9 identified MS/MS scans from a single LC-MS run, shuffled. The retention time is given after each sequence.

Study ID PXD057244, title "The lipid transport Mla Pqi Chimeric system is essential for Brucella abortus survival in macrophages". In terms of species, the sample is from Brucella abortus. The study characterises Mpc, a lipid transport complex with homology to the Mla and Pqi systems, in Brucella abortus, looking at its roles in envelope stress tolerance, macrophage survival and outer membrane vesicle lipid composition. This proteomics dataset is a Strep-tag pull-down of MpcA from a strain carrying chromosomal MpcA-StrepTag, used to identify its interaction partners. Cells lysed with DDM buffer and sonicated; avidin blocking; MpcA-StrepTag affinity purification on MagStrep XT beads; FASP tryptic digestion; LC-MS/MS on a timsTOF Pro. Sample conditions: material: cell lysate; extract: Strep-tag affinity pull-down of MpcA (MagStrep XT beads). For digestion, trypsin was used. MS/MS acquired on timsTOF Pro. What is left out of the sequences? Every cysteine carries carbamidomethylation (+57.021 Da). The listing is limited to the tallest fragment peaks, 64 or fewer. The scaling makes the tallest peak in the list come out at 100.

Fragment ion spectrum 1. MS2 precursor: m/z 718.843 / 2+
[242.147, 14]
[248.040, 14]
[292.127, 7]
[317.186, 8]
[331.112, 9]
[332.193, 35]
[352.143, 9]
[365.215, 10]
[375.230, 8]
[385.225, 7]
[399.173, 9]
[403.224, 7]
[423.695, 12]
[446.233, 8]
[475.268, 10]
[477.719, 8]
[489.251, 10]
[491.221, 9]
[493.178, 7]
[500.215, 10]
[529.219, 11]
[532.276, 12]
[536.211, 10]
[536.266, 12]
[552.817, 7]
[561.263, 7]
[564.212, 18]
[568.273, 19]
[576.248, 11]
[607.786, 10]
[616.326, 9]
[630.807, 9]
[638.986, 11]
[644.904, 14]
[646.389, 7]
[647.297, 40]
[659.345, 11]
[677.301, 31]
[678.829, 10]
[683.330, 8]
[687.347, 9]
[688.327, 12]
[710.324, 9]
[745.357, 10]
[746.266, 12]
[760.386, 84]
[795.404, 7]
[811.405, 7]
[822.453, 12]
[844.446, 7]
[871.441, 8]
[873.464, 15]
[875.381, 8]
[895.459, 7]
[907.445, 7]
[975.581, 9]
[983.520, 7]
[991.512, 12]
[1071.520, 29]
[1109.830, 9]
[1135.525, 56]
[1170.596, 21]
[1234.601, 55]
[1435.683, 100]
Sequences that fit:
  AMVDM[Oxidation]ILDEAGQK [confident]
Peaks accounted for:
y3	332.19
b4-H2O	399.17
y4	403.22
int. MVDM[Oxidation]	493.18
b5-CH4SO	500.22
y5	532.28
y10-CH4SO^2	536.27
b5	564.21
y10^2	568.27
y6	647.30
b6	677.30
y12^2	683.33
precursor-NH3^2	710.32
y7	760.39
y8	873.46
y10	1135.53
y11-CH4SO	1170.60
y11	1234.60
Retention time: 37.1 min

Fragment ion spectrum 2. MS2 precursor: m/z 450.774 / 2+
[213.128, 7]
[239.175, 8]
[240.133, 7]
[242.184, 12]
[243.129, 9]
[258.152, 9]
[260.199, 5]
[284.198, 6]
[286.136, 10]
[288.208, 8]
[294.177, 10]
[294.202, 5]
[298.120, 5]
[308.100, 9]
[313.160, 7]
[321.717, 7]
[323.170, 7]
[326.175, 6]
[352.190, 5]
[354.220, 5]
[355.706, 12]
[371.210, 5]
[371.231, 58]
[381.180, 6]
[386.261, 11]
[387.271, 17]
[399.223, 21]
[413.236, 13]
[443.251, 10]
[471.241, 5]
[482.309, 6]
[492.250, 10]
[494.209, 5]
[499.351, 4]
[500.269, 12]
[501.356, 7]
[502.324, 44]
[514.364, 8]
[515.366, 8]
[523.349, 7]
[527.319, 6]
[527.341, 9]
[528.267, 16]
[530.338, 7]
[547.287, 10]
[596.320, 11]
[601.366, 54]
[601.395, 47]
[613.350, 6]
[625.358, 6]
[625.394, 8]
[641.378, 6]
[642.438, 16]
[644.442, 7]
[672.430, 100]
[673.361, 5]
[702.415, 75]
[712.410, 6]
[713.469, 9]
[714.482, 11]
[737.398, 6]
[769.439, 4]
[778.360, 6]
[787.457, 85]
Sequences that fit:
  LDAVIELK [confident]
Peaks accounted for:
y2-H2O	242.18
y2	260.20
int. AVI	284.20
y3-H2O	371.23
b4	399.22
y4	502.32
y5	601.40
y6	672.43
y7-H2O	769.44
y7	787.46
Retention time: 33.7 min

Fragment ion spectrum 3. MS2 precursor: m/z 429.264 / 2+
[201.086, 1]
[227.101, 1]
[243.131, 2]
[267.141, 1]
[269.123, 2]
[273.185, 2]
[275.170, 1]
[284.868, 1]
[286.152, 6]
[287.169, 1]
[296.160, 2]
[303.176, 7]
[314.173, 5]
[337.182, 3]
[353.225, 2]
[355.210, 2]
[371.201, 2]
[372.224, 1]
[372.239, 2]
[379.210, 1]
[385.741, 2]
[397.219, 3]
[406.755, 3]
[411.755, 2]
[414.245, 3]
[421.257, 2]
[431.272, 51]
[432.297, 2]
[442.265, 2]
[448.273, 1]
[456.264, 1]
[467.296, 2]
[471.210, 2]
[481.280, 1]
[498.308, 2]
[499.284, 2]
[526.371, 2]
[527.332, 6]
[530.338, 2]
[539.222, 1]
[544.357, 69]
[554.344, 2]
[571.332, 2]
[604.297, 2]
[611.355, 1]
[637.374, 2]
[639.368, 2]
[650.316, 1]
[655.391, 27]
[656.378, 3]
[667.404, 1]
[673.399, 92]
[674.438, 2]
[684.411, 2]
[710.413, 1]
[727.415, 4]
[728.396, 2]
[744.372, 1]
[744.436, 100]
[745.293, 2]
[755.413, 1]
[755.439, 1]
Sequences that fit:
  LAEIKQR [confident]
Peaks accounted for:
int. AE	201.09
y2-NH3	286.15
b3-H2O	296.16
y2	303.18
b3	314.17
y3-NH3	414.25
y3	431.27
int. AEIK	442.27
int. EIKQ	499.28
y4-NH3	527.33
y4	544.36
y5-H2O	655.39
y5-NH3	656.38
y5	673.40
y6-NH3	727.42
y6	744.44
Retention time: 9.2 min

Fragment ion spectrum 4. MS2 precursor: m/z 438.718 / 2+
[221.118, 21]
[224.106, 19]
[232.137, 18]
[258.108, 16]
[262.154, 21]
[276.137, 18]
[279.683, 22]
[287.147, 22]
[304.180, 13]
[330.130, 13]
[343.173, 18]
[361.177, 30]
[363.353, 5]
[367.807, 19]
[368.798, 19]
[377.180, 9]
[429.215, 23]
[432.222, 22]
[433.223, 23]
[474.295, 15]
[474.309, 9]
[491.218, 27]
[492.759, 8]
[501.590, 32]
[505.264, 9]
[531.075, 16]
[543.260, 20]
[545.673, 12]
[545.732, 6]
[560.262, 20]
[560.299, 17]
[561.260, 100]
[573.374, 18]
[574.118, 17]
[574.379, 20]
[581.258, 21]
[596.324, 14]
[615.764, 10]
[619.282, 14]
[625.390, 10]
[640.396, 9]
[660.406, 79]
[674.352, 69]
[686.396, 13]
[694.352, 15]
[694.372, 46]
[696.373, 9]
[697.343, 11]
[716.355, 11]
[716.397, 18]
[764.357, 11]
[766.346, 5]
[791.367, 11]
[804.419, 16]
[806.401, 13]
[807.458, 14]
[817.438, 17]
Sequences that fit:
  AMLEAEGR [confident]
Peaks accounted for:
y2	232.14
int. AEG	258.11
int. EAE	330.13
y3-H2O	343.17
y3	361.18
y4	432.22
y5-H2O	543.26
y5	561.26
y6	674.35
Retention time: 14.7 min

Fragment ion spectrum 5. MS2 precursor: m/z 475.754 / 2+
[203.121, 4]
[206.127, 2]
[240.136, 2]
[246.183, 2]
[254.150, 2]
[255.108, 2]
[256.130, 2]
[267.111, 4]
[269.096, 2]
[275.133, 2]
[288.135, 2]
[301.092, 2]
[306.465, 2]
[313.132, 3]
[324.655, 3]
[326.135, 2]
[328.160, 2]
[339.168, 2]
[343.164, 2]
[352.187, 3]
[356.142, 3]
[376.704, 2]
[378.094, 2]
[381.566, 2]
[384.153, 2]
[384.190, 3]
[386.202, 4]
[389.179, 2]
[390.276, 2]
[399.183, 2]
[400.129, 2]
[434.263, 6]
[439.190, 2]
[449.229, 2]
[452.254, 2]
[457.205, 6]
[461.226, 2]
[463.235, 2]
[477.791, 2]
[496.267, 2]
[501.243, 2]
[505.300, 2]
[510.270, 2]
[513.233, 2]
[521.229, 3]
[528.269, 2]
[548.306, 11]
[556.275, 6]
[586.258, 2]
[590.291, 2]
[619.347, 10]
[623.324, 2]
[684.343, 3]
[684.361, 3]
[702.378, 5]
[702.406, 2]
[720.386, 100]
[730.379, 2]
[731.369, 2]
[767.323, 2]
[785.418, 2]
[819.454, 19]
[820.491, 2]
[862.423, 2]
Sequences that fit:
  MVTANSTVK [confident]
Peaks accounted for:
a2	203.12
y2	246.18
y7-NH3^2	352.19
int. VTAN	386.20
y4	434.26
y5	548.31
b6-H2O	586.26
y6	619.35
y7-H2O	702.38
y7	720.39
y8	819.45
Retention time: 11.7 min

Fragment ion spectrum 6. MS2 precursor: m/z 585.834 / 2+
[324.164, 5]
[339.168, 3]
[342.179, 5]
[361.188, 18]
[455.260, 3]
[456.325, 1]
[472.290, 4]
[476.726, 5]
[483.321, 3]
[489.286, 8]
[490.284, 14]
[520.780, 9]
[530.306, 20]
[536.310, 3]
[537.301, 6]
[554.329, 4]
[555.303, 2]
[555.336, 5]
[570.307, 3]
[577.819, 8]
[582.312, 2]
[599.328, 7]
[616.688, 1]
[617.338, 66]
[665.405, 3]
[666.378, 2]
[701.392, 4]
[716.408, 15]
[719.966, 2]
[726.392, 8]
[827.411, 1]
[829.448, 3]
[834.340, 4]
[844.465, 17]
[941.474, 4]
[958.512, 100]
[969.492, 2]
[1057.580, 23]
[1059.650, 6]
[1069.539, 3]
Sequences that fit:
  IVNQVQKGER [confident]
Peaks accounted for:
int. VNQ	342.18
y3	361.19
b4	455.26
y4	489.29
y9-NH3^2	520.78
b5-NH3	537.30
b5	554.33
y5-H2O	599.33
y5	617.34
y6	716.41
y7	844.47
y8-NH3	941.47
y8	958.51
y9	1057.58
Retention time: 8.6 min

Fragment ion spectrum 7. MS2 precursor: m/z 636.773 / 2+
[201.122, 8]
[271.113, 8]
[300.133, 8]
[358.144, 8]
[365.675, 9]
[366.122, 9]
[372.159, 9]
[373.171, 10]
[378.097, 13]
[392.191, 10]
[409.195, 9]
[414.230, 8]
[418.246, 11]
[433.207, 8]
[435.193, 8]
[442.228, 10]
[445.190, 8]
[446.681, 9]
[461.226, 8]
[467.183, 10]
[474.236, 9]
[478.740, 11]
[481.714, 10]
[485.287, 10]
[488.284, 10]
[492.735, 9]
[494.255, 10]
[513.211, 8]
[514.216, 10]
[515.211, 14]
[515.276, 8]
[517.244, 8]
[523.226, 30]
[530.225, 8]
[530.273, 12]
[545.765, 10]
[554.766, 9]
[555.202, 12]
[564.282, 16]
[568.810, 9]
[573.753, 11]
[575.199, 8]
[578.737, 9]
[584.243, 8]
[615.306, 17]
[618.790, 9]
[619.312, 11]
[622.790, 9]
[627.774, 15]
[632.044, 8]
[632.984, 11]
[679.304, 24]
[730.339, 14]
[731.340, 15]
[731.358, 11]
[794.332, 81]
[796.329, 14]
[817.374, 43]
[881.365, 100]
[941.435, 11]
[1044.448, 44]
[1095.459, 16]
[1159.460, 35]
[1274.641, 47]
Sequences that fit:
  LDYSDDM[Oxidation]LER [confident]
Peaks accounted for:
a2	201.12
int. DDM[Oxidation]	378.10
y4	564.28
y5-CH4SO	615.31
precursor-H2O^2	627.77
y5	679.30
y6-CH4SO	730.34
y6	794.33
y7-CH4SO	817.37
y7	881.37
y8	1044.45
y9-CH4SO	1095.46
y9	1159.46
Retention time: 22.2 min

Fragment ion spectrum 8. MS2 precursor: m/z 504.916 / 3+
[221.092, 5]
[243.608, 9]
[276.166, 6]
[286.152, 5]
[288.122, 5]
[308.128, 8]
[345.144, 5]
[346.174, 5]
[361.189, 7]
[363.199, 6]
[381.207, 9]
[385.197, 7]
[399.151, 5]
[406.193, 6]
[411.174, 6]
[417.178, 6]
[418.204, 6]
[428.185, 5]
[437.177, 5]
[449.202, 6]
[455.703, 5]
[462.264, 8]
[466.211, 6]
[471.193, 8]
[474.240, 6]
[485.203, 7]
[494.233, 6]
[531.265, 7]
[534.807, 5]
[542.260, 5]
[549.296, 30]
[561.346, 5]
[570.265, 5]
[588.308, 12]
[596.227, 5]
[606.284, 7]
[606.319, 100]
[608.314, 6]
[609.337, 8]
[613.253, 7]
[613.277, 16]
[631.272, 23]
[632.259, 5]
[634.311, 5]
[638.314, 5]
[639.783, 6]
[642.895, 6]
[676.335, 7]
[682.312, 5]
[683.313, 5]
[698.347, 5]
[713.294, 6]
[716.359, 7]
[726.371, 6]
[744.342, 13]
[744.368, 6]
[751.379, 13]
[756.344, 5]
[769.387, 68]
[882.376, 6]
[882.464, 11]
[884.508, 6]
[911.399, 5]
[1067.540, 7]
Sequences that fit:
  SAGETGQLYGSVSTR [confident]
Peaks accounted for:
int. YG	221.09
y2	276.17
b4	345.14
y3-NH3	346.17
y3	363.20
y7^2	385.20
b5-H2O	428.19
y4	462.26
b6-H2O	485.20
y5	549.30
y6-H2O	588.31
y6	606.32
b7-H2O	613.25
b7	631.27
a8	716.36
b8	744.34
y7-H2O	751.38
y7	769.39
y8	882.46
y10	1067.54
Retention time: 21.4 min

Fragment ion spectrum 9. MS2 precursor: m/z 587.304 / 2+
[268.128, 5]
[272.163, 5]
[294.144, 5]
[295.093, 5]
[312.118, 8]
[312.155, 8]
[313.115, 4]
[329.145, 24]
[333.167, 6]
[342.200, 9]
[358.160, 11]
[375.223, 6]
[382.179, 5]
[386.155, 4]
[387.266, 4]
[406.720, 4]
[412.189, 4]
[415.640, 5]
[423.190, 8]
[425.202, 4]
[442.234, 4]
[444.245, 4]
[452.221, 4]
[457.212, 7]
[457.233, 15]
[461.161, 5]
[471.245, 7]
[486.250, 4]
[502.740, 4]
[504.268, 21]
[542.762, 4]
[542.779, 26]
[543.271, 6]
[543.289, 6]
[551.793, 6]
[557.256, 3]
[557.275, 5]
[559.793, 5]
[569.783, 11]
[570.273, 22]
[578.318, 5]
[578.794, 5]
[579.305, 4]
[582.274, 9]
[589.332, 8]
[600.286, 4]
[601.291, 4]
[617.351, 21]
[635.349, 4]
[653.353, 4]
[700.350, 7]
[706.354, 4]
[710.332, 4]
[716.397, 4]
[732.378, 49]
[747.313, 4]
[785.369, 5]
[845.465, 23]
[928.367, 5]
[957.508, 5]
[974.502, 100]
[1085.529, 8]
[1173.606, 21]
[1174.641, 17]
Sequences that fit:
  AQELDLEVEK [confident]
Peaks accounted for:
b3-NH3	312.12
b3	329.15
int. LDL	342.20
int. ELD	358.16
y3	375.22
b4-NH3	425.20
b4	442.23
int. ELDL	471.25
y4-H2O	486.25
y4	504.27
y9-H2O^2	542.78
y9-NH3^2	543.27
y9^2	551.79
b5	557.26
precursor-NH3^2	578.79
y5	617.35
y6	732.38
y7	845.47
y8	974.50
y9-NH3	1085.53
precursor	1173.61
Retention time: 26.9 min